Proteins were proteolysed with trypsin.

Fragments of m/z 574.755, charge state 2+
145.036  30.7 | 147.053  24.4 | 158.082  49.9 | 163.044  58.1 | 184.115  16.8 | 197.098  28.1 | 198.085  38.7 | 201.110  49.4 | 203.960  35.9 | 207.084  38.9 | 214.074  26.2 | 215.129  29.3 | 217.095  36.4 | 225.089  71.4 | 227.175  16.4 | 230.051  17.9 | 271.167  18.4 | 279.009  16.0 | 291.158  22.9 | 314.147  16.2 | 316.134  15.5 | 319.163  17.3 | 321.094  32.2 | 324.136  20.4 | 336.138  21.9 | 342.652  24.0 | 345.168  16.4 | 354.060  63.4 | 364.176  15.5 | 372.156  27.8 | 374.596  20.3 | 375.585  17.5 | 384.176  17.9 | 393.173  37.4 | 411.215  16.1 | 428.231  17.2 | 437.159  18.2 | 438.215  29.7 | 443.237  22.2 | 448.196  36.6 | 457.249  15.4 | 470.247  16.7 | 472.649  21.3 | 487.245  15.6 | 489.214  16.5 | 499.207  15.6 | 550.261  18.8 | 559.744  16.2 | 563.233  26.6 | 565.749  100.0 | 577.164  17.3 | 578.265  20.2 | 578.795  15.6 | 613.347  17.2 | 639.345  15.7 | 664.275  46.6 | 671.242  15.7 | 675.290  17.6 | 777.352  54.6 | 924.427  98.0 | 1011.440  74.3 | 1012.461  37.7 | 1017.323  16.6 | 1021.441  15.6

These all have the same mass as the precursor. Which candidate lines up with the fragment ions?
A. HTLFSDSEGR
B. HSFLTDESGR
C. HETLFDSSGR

Final answer: B, HSFLTDESGR. The number of matched b and y ions is 2 for A, 8 for B and 2 for C.

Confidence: very strong
Peak assignments: y3 (319.163); y4 (448.196); y5 (563.233); y6 (664.275); y7 (777.352); y8 (924.427); y9 (1011.440); b2 (225.089); b3 (372.156); y6-17(2+) (324.136); b2-18 (207.084); a2 (197.098); parent-18(2+) (565.749)